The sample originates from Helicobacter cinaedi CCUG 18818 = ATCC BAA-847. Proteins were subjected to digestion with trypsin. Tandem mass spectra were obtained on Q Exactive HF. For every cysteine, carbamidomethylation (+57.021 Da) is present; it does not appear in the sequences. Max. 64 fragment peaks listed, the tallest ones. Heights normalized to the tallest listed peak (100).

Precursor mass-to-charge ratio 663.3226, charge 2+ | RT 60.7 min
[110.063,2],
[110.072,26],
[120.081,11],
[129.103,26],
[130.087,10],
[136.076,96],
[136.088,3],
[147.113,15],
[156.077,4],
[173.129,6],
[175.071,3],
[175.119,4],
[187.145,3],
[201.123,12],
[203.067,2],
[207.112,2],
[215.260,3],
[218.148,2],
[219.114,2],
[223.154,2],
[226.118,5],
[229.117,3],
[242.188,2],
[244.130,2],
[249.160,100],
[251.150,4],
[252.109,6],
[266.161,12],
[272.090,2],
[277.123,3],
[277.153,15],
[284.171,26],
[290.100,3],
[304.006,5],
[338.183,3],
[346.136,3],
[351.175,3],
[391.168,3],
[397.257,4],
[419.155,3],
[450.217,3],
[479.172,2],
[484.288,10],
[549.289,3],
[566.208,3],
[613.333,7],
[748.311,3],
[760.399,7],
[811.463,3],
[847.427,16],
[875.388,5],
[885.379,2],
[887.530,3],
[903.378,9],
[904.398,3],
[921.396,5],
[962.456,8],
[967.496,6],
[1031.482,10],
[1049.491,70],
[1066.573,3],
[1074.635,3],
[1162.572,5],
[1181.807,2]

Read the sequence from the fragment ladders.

The precursor sits at m/z 663.3226 with charge 2+, so the neutral mass is 1324.631 Da.

y ladder (C-terminus first), start = water + proton (19.018):
y1 147.113: +128.095 = K
y2 284.171: +137.058 = H
y3 397.257: +113.086 = L/I
y4 484.288: +87.031 = S
y5 613.333: +129.045 = E
y6 760.399: +147.066 = F
y7 847.427: +87.028 = S
y8 962.456: +115.029 = D
y9 1049.491: +87.035 = S
y10 1162.572: +113.081 = L/I
Gap from the last y ion to MH+: 163.07 = Y

We match the spectrum to YISDSFESLHK, calculated mass 1324.630 Da. The ladders do not distinguish L from I.

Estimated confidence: 99%
Peak annotations: y(1) +K = 147.113; y(2) +H = 284.171; y(3) +L = 397.257; y(4) +S = 484.288; y(5) +E = 613.333; y(6) +F = 760.399; y(7) +S = 847.427; y(8) +D = 962.456; y(9) +S = 1049.491; y(10) +I = 1162.572; b(2) +YI = 277.153; y(1)-H2O = 129.103; y(1)-NH3 = 130.087; y(2)-H2O = 266.161; y(9)-H2O = 1031.482; a(2) = 249.160; internal IS-CO = 173.129; internal SD-CO = 175.071; internal IS = 201.123; internal SD = 203.067; internal LH-CO = 223.154; internal LH = 251.150; internal SDS-H2O = 272.090; internal SDS = 290.100; internal SLH = 338.183; immonium H = 110.072; immonium F = 120.081; immonium Y = 136.076